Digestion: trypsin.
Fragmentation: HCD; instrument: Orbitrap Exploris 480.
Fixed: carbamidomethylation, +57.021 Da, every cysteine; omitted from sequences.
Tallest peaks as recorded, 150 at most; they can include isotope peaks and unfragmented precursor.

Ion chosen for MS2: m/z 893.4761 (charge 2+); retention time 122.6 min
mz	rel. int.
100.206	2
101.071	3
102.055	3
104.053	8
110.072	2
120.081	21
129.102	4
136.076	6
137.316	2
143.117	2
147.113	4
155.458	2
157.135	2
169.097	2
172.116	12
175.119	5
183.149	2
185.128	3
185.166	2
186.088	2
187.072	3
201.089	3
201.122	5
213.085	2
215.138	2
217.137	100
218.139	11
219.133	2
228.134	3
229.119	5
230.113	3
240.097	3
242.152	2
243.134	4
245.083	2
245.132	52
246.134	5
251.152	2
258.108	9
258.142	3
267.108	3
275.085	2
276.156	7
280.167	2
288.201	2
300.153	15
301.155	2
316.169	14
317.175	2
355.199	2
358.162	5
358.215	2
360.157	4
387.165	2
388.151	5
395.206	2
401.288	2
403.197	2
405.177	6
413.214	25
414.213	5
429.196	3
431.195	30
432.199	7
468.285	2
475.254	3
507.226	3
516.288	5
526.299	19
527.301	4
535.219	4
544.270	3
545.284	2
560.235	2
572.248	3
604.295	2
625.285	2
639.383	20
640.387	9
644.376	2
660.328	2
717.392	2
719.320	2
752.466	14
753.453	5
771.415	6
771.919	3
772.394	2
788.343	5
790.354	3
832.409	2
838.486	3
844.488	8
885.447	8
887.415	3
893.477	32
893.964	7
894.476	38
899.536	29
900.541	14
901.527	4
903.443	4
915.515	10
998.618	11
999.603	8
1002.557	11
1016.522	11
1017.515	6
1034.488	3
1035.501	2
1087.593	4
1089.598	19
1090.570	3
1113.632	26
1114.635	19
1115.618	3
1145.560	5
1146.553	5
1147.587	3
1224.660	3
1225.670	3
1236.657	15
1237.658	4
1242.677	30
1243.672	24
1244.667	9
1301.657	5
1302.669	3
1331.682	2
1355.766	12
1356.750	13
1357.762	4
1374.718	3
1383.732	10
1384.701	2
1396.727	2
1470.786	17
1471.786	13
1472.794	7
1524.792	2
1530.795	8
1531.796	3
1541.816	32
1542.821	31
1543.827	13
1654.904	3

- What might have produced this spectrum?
  MIADLEDVFILLHEK - 99%

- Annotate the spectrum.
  [(217.137, "a2"), (245.132, "b2"), (1541.816, "y13"), (893.477, "precursor²⁺"), (1542.821, "y13+i"), (431.195, "b4"), (1242.677, "y10"), (899.536, "y7"), (1113.632, "y9"), (413.214, "y3"), (1243.672, "y10+i"), (120.081, "Imm-F"), (639.383, "y5"), (1114.635, "y9+i"), (526.299, "y4"), (1470.786, "y12"), (300.153, "int(IAD)"), (900.541, "y7+i"), (752.466, "y6"), (316.169, "b3"), (1471.786, "y12+i"), (1543.827, "y13+2i"), (1355.766, "y11"), (218.139, "a2+i"), (640.387, "y5+i"), (1244.667, "y10+2i"), (104.053, "Imm-M"), (276.156, "y2"), (1472.794, "y12+2i"), (432.199, "b4+i"), (771.415, "y13²⁺"), (246.134, "b2+i"), (229.119, "int(DL)"), (358.162, "int(DLE)"), (788.343, "b7"), (201.122, "int(DL-CO)"), (147.113, "y1"), (527.301, "y4+i"), (129.102, "y1-H2O"), (243.134, "int(LE)"), (771.919, "y13²⁺+i"), (1224.660, "y10-H2O"), (102.055, "Imm-E"), (429.196, "int(ADLE)"), (887.415, "b8"), (1225.670, "y10-H2O+i"), (258.142, "y2-H2O"), (475.254, "int(DVFI)"), (1034.488, "b9"), (1654.904, "y14"), (187.072, "int(AD)"), (185.128, "int(IA)"), (267.108, "int(HE)"), (215.138, "int(LE-CO)"), (251.152, "int(LH)"), (1524.792, "y13-NH3"), (395.206, "y3-H2O"), (301.155, "int(IAD)+i"), (1035.501, "b9+i"), (110.072, "Imm-H"), (317.175, "b3+i"), (157.135, "int(IA-CO)")]

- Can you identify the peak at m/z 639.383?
  m/z: 639.383 | Ion: y5 | Description: the last 5 residues (LLHEK), charge 1+

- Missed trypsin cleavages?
  None present.